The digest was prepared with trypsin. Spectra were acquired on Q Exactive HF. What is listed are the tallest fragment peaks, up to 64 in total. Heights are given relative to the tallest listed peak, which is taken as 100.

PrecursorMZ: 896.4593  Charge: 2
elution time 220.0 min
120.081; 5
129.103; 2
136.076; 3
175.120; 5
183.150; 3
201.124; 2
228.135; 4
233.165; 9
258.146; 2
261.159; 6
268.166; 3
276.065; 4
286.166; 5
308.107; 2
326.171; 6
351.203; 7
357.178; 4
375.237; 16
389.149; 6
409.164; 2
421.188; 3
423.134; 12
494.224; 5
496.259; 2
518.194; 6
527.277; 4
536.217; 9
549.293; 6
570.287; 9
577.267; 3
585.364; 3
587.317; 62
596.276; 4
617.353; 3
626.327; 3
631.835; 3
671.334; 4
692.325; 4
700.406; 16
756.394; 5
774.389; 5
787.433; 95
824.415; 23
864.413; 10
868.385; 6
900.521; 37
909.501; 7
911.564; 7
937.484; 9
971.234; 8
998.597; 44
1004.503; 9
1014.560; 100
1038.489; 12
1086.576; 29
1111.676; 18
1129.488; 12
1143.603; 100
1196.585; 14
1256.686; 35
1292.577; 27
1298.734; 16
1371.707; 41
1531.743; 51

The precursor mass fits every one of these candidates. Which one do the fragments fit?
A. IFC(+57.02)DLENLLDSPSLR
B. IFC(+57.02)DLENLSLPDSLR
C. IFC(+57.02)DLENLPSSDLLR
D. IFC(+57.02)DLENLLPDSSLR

It's B: IFC(+57.02)DLENLSLPDSLR. Looking at matched b and y ions, we get 12 for A, 14 for B, 11 for C and 12 for D.

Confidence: probable
Fragment matches:
| m/z | ion |
|---|---|
| 175.120 | y1 |
| 375.237 | y3 |
| 587.317 | y5 |
| 700.406 | y6 |
| 787.433 | y7 |
| 900.521 | y8 |
| 1014.560 | y9 |
| 1143.603 | y10 |
| 1256.686 | y11 |
| 1371.707 | y12 |
| 1531.743 | y13 |
| 261.159 | b2 |
| 421.188 | b3 |
| 536.217 | b4 |
| 570.287 | y5-NH3 |
| 233.165 | a2 |
| 201.124 | internal-LS |
| 228.135 | internal-NL |
| 276.065 | internal-C(+57.02)D |
| 308.107 | internal-FC(+57.02) |
| 326.171 | internal-LPD |
| 357.178 | internal-LEN |
| 389.149 | internal-C(+57.02)DL |
| 423.134 | internal-FC(+57.02)D |
| 518.194 | internal-C(+57.02)DLE |
| 120.081 | imm(F) |